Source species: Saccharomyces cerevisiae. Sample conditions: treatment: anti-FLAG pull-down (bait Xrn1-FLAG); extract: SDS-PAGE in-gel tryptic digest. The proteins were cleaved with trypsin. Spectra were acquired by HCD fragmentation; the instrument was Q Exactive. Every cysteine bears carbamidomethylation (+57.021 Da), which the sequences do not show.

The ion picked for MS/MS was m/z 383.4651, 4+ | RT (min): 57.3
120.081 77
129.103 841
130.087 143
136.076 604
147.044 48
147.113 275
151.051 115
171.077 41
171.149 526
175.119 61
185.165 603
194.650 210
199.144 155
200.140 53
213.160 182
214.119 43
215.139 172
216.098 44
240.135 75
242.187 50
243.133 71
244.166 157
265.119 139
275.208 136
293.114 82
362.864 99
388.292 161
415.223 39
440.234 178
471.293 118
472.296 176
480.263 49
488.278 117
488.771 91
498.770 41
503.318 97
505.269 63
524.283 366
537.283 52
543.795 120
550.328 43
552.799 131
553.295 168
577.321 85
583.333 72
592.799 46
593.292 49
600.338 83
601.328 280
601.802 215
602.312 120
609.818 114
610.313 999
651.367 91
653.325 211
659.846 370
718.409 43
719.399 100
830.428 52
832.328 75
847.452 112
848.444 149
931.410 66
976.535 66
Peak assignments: 147.11 is y(1) +K, 275.21 is y(2) +K, 388.29 is y(3) +L, 194.65 is y(3)++, 503.32 is y(4) +D, 719.40 is y(6) +SQ[Deamidated], 848.44 is y(7) +E, 976.54 is y(8) +K, 488.77 is y(8)++, 553.30 is y(9)++ +E, 610.31 is y(10)++ +N, 659.85 is y(11)++ +V, 440.23 is y(11)+++, 213.16 is b(2) +IV, 129.10 is y(1)-H2O, 130.09 is y(1)-NH3, 830.43 is y(7)-H2O, 601.80 is y(10)-NH3++, 185.17 is a(2), 171.15 is VV-CO internal, 199.14 is VV internal, 214.12 is VN internal, 242.19 is LK internal
Best hit: IVVNEKESQ[Deamidated]DLKK (confidence 0.75) or IVVN[Deamidated]EKESQDLKK (confidence 0.20)
The doubt is over which residue is modified.
Protein: 5'-3' exoribonuclease 1 (XRN1, P22147); Species: Saccharomyces cerevisiae; Observed mass: 1529.831 Da